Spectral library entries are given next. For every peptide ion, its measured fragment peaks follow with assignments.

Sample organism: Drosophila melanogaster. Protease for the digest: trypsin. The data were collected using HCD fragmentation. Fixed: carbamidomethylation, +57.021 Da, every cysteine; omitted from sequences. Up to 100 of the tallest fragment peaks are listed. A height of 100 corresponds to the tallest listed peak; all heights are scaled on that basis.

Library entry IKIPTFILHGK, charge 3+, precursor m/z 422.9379
101.072[3]
110.072[12] "imm H"
120.077[4]
120.082[44] "imm F"
129.103[100] "y1-H2O+"
130.087[8] "y1-NH3+"
136.076[5]
141.102[3]
143.119[22]
147.113[10] "y1+"
159.093[3]
171.114[22]
173.129[10]
175.120[8]
181.098[3]
183.114[4]
183.150[4]
185.129[3]
185.166[3]
189.124[10]
195.089[6]
196.145[4]
197.130[4]
197.166[3]
199.108[9]
199.181[3]
201.124[7]
204.135[10] "y2+"
209.360[3]
209.367[4]
209.374[16]
209.386[49]
212.669[2]
213.099[4]
221.129[2]
223.157[3]
225.160[3] "b2-NH3+"
233.166[6]
234.124[4]
242.188[16] "b2+"
251.152[12]
254.151[6]
261.160[3]
270.183[12]
272.160[5]
284.198[3]
303.395[18]
319.697[4]
323.184[4] "y3-H2O+"
326.207[3]
337.261[4] "b3-H2O+"
341.195[24] "y3+"
346.177[5] "internal PTF"
353.220[4]
355.199[6]
355.272[7] "b3+"
364.235[5] "internal ILH"
385.247[4]
413.236[3]
419.242[11]
426.236[3]
431.455[3]
440.289[3] "internal KIPT"
442.267[6]
450.271[3]
454.279[28] "y4+"
456.283[4]
456.771[9] "y8++"
459.262[4] "internal IPTF"
468.283[7]
507.294[7]
525.304[9]
539.323[6]
548.812[4]
555.355[3]
567.365[17] "y5+"
603.363[6]
615.352[5]
620.382[5]
627.279[3]
638.390[10]
652.418[3]
655.274[5]
656.397[3]
657.282[2]
673.280[3]
681.413[2]
700.440[4] "b6+"
709.406[2] "internal PTFILH"
714.433[21] "y6+"
724.347[2]
730.310[6]
784.445[2]
815.481[20] "y7+"
825.463[6]
836.459[3]
837.427[6]
912.536[21] "y8+"
922.522[3]
983.537[4]
Confidence in the match: 99%

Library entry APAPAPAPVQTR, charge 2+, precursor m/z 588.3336
102.056[5]
110.072[15]
112.088[4] "imm R-NH3"
116.072[3]
120.082[6]
122.072[72]
129.103[29]
130.087[4]
136.076[4]
141.103[53] "a2+"
147.113[14]
150.067[18]
158.093[4] "y1-NH3+"
159.077[3]
169.098[80] "b2+"
175.120[40] "y1+"
183.368[3]
187.072[5]
190.065[4]
199.072[3]
210.026[8]
210.080[9]
211.561[55]
217.083[5]
218.130[10]
219.150[4]
222.125[6] "b3-H2O+"
226.119[11]
227.081[3]
228.135[5]
235.156[83]
240.135[36] "b3+"
243.134[4]
244.167[8]
246.125[6]
246.657[3]
258.147[3]
263.151[73]
266.151[7] "internal PAP"
273.120[4]
274.189[5]
275.173[6]
279.847[3]
284.198[3]
290.148[5]
294.182[3]
300.678[8]
303.390[7]
303.410[7]
305.183[4]
309.192[4] "a4+"
311.172[5]
315.047[3]
337.188[12] "b4+"
341.327[4]
351.944[3]
376.235[11]
380.231[7] "a5+"
384.723[20] "y7++"
408.225[9] "b5+"
468.769[6] "y9++"
469.272[8]
477.286[4] "a6+"
504.322[6]
505.279[7] "b6+"
514.696[5]
541.219[10]
543.229[5]
579.212[5]
600.348[39] "y5+"
614.328[6]
615.323[6]
652.250[3]
669.261[5]
670.262[15]
671.386[8] "y6+"
768.376[2]
768.439[100] "y7+"
798.303[5]
799.305[19]
839.479[16] "y8+"
860.309[4]
911.387[13]
912.391[74]
914.399[44]
930.356[6]
936.531[51] "y9+"
1007.568[28] "y10+"
1025.471[17]
1065.443[5]
1080.483[31]
1118.273[4]
Confidence in the match: 99%

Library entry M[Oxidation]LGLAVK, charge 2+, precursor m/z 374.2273
101.108[1] "imm K"
102.056[1]
120.081[14]
129.067[1]
129.103[33] "y1-H2O+"
130.087[35] "y1-NH3+"
130.100[1]
136.076[2]
141.103[1]
143.119[1]
147.077[2]
147.113[100] "y1+"
148.110[3]
150.092[2]
157.134[3]
169.134[8]
170.118[2]
171.114[2]
175.120[2]
185.129[1]
197.129[2] "b2-CH4SO+"
199.181[35]
205.099[2]
207.113[2]
210.152[4]
210.165[3]
226.120[2]
227.176[11]
228.180[13]
233.133[14] "a2+"
242.151[6] "internal GLA"
242.187[3]
243.191[3]
246.182[5] "y2+"
260.198[22]
261.128[2] "b2+"
261.202[22]
276.135[2]
294.182[11]
303.393[2]
305.701[7]
312.193[1]
313.225[1]
317.220[5] "y3+"
318.149[1] "b3+"
339.249[2]
341.220[1] "internal GLAV"
342.227[10] "p-CH4SO++"
365.219[7] "p-H2O++"
383.230[1]
422.241[6]
425.246[1]
430.305[2] "y4+"
436.293[1]
438.273[5] "b5-CH4SO+"
464.290[2]
487.326[16] "y5+"
537.341[3] "b6-CH4SO+"
565.312[5]
569.311[5]
572.315[2]
600.411[5] "y6+"
610.395[11]
Confidence in the match: 99%

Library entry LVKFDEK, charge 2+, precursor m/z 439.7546
101.072[5]
101.108[3] "imm K"
102.056[3] "imm E"
104.054[6]
110.072[4]
115.087[3]
120.082[24] "imm F"
129.066[2]
129.103[100] "y1-H2O+"
130.087[28] "y1-NH3+"
136.076[12]
141.103[3]
143.082[4]
143.119[9]
144.082[2]
147.113[43] "y1+"
157.098[2]
162.092[5]
173.129[4]
175.120[8]
185.156[3]
185.166[78] "a2+"
197.130[3]
199.109[5]
200.140[3]
201.124[4]
207.114[44]
209.813[39]
209.825[4]
212.140[2]
213.124[2]
213.161[12] "b2+"
214.120[5]
219.114[5]
228.172[5] "internal VK"
235.109[5]
240.136[9]
244.166[9]
245.078[5] "internal DE"
246.157[2]
247.109[8]
253.076[4]
255.146[6]
258.146[42] "y2-H2O+"
258.161[2]
260.198[14]
263.104[4] "internal FD"
275.208[4]
276.157[33] "y2+"
303.392[8]
315.168[3]
325.165[4] "y5-NH3++"
329.195[4]
333.678[4] "y5++"
341.256[3] "b3+"
347.173[8]
371.231[5]
374.173[4]
383.212[5] "y6++"
389.686[2]
390.132[4]
391.183[6] "y3+"
391.199[15] "internal KFD"
392.147[4] "internal FDE"
395.217[3]
408.141[4]
411.206[2]
419.193[2]
430.753[2] "p-H2O++"
452.252[2]
488.325[4] "b4+"
490.196[3]
490.269[7] "internal VKFD"
492.249[2]
501.308[3]
502.234[4]
504.268[13]
504.780[3]
520.244[7] "y4-H2O+"
526.260[3]
527.333[3]
538.253[41] "y4+"
542.294[3]
591.242[2]
598.358[7]
603.353[12] "b5+"
619.240[5]
648.337[11] "y5-H2O+"
649.332[3]
651.364[3]
655.382[5]
666.349[79] "y5+"
668.335[3]
677.404[2]
678.348[3]
765.422[24] "y6+"
769.423[5]
778.367[9]
844.497[3]
870.471[5]
Confidence in the match: 99%

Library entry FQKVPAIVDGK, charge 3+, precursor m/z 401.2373
100.113[10]
101.072[5] "imm Q"
101.108[4] "imm K"
110.072[23]
112.088[6]
115.088[11]
117.103[5]
120.082[96] "imm F"
129.103[78] "y1-H2O+"
130.087[21] "y1-NH3+"
136.076[29]
141.103[9]
143.118[19]
147.113[38] "y1+"
157.134[5]
158.093[13]
159.092[5]
165.103[10]
169.098[9]
171.114[11]
175.120[100]
185.130[5]
185.166[20]
186.125[6] "y2-H2O+"
187.091[6]
187.145[5]
197.130[13]
197.166[5]
199.181[31]
201.124[28]
202.109[5]
204.135[41] "y2+"
210.969[8]
210.983[62]
210.995[13]
211.004[14]
211.013[10]
211.021[8]
211.110[5]
213.161[7]
223.157[4]
225.124[4]
226.156[7]
227.177[12]
228.136[5]
229.120[6]
233.166[30]
240.136[6]
244.167[31]
251.152[7]
253.095[13]
260.198[5]
271.178[7]
276.136[15] "b2+"
288.205[5]
290.148[4]
302.154[5]
303.396[21]
310.215[11]
319.163[22] "y3+"
321.157[7]
333.194[5]
338.209[6]
339.208[5]
341.220[10]
347.170[10]
348.173[10]
349.175[12]
350.173[68]
352.163[9]
366.254[6]
384.263[7]
407.242[5]
418.231[22] "y4+"
448.262[4]
461.257[13]
463.258[55]
503.298[22] "b4+"
531.319[9] "y5+"
540.281[52]
561.348[11]
571.349[4]
572.355[6]
573.353[11]
574.352[13]
575.326[5]
576.343[6]
588.358[13]
602.355[6] "y6+"
632.324[4]
669.341[9]
671.396[6] "b6+"
672.388[4]
673.397[9]
674.434[5]
686.357[6]
687.354[34]
687.423[7]
699.410[14] "y7+"
703.380[7]
Confidence in the match: 99%

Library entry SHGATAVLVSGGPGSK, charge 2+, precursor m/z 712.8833
101.072[5]
110.072[9] "imm H"
129.103[21] "y1-H2O+"
136.076[10]
147.113[8] "y1+"
153.428[5]
158.837[5]
167.093[7] "internal HG-CO"
175.120[8]
178.054[7]
195.089[9] "internal HG"
197.104[11] "a2+"
208.073[19]
210.027[24]
211.477[100]
212.023[6]
214.406[5]
216.098[7]
225.099[76] "b2+"
245.093[5]
259.216[5]
259.233[6]
282.122[25] "b3+"
283.145[7]
303.401[31]
339.653[5]
346.454[5]
353.158[20] "b4+"
375.169[6]
384.827[5]
388.221[18] "y4+"
445.243[7] "y5+"
487.693[5]
502.263[8] "y6+"
507.233[8] "b6-H2O+"
525.244[13] "b6+"
555.358[5]
589.299[26] "y7+"
624.313[15] "b7+"
640.293[6]
669.365[7] "y15++"
688.362[16] "y8+"
731.435[7]
737.396[6] "b8+"
801.449[19] "y9+"
900.518[16] "y10+"
971.558[15] "y11+"
1067.550[14]
1072.598[21] "y12+"
1101.564[5]
1143.643[17] "y13+"
1182.651[9] "y14-H2O+"
1200.666[46] "y14+"
Confidence in the match: 99%